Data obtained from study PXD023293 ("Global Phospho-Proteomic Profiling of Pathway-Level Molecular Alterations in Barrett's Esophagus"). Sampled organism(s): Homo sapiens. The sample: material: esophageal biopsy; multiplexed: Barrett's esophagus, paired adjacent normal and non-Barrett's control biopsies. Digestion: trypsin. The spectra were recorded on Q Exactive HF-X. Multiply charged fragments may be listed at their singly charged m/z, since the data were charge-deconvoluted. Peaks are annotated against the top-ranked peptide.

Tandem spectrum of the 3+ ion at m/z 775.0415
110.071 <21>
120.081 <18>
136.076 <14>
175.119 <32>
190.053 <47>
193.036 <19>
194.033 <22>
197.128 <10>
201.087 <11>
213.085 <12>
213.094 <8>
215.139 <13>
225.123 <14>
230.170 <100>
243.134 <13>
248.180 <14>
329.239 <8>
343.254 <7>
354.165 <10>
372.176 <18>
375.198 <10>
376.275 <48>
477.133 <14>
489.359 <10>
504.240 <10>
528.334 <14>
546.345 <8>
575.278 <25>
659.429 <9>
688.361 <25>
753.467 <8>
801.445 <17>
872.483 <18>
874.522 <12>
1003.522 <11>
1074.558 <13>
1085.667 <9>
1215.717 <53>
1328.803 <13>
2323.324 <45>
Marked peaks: 175.12 is y1 | 375.20 is y3 | 504.24 is y4 | 575.28 is y5 | 688.36 is y6 | 801.45 is y7 | 872.48 is y8 | 1003.52 is y9 | 1074.56 is y10 | 190.05 is b1 | 230.17 is whole tag
Call: [Acetyl]-M[Oxidation]DNSGK[TMT6plex]EAEAMALLAEAER, probability 99%
Mods: acetylation on the N-terminus, oxidation on M1 and a TMT 6/10/11-plex tag on K6
Molecular formula: C92[13C]4H160N25[15N]O36S2
Error: -0.3 ppm
Intensity explained: 39%
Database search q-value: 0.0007
Species: Homo sapiens
Observed mass: 2322.103 Da